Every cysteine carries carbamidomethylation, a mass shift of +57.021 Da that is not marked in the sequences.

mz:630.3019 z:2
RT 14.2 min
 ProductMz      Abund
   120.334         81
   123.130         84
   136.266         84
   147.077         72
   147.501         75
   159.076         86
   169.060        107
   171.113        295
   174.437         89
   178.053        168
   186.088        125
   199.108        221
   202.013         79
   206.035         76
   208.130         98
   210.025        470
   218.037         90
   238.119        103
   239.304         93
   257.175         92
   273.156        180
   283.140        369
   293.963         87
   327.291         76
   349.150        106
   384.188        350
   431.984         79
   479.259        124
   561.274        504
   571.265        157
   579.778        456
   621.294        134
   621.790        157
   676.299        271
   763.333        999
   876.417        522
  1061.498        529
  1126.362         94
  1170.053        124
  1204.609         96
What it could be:
#1 TPGQLSDGNSRQ, 99%
PTMs: none
Precursor mass error: -0.7 ppm
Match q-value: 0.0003
Observed mass: 1258.589 Da
Assigned peaks:
mz,ion
147.077,y1
171.113,a2
186.088,int GQ
199.108,b2
238.119,b3-H2O
283.140,int PGQ
384.188,b4
479.259,b5-H2O
561.274,y5
571.265,y11-NH3^2+
579.778,y11^2+
621.294,p-H2O^2+
621.790,p-NH3^2+
676.299,y6
763.333,y7
876.417,y8
1061.498,y10

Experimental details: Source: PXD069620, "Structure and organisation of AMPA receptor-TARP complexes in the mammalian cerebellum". Organism: Sus scrofa domesticus. Experimental condition: material: cerebellar synaptosome AMPA receptor complexes; treatment: GluA4 nanobody (Nb74) pull-down. Proteins were digested with trypsin. Mass spectrometer Q Exactive Plus, fragmentation HCD.